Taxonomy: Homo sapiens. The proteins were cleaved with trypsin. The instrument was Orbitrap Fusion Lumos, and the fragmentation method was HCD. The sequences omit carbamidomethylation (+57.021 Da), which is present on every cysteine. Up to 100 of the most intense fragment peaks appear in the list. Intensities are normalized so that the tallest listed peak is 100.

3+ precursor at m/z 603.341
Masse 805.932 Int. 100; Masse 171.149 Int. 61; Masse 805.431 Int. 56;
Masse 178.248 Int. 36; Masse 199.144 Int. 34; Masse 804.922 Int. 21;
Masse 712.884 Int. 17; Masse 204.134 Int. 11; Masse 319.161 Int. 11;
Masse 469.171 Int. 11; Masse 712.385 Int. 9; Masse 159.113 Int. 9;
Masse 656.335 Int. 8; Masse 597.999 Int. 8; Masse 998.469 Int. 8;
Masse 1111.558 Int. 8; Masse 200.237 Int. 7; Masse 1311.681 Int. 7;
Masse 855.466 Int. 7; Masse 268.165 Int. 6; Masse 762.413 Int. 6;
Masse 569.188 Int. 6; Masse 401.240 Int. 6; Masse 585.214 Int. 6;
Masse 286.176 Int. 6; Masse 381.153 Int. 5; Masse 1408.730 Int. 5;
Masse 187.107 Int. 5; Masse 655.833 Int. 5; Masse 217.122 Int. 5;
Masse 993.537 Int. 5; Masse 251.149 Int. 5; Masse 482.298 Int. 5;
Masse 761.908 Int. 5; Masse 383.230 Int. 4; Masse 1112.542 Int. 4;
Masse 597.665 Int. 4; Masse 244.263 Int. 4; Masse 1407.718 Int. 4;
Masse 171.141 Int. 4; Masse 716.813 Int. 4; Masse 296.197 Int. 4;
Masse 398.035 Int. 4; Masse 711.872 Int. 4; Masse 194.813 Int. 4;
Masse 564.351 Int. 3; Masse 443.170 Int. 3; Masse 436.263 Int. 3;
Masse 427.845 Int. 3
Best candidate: none found